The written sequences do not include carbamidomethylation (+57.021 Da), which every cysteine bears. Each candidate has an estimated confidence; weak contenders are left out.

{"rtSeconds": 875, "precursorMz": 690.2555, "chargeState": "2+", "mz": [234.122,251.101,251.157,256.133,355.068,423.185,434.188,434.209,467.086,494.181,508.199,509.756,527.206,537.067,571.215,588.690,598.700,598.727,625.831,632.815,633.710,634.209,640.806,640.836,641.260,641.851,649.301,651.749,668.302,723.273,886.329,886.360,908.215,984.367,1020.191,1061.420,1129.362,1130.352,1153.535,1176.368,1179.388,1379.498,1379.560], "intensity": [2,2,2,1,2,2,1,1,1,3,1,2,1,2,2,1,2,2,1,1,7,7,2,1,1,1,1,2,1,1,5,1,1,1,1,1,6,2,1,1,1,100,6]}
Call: LHY(ph)YCEDDGK - very likely, 90%
Modified residues: phosphorylation on Y3; Share of listed intensity explained: 72%; Bonds covered: 6 of 9; Protein: Tripartite motif-containing protein 26 (TRIM26, Q12899); Taxon: Homo sapiens
Assignments:
ion	m/z
precursor	1379.498
y9(2+) iso1	634.209
y9(2+)	633.710
y8	1129.362
y7	886.329
b3	494.181
y4	434.188
b8	1176.368
b8(2+)	588.690
y6	723.273
precursor-98(2+)	641.260

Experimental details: organism=Homo sapiens. The sample: strain: HEK293T; material: cell lysate; extract: TiO2 phosphopeptide enrichment. Enzyme: trypsin.